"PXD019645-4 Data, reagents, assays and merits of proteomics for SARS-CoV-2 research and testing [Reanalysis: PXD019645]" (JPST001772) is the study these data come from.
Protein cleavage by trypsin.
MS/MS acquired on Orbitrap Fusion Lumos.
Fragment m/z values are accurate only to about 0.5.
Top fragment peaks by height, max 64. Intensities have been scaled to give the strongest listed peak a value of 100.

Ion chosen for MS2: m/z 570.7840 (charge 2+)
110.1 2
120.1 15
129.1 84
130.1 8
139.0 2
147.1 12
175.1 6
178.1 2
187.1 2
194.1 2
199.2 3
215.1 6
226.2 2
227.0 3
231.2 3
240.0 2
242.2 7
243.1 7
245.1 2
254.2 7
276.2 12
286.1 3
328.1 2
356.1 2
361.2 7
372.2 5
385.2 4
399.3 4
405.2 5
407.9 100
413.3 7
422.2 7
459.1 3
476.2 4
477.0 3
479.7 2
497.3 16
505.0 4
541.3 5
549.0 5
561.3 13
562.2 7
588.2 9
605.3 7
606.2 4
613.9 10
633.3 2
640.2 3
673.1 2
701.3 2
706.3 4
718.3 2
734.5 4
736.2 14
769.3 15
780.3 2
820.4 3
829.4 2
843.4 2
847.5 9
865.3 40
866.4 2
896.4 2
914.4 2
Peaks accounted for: y1 at 147.1 | y3 at 361.2 | y4 at 476.2 | y5 at 605.3 | y6 at 736.2 | y7 at 865.3 | y8^2 at 497.3 | b2 at 276.2 | b3 at 405.2 | b6 at 780.3 | y1-H2O at 129.1 | y2-H2O at 242.2 | y2-NH3 at 243.1 | y5-NH3 at 588.2 | y6-H2O at 718.3 | y7 13C at 866.4
First choice: FKEMEDTIK (prob. 99%)
Calculated mass: 1139.5533 Da
Precursor error: +0.2 ppm
Matched intensity: 43%
Cleavages seen: 7 of 8
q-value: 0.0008
Neutral mass: 1139.553 Da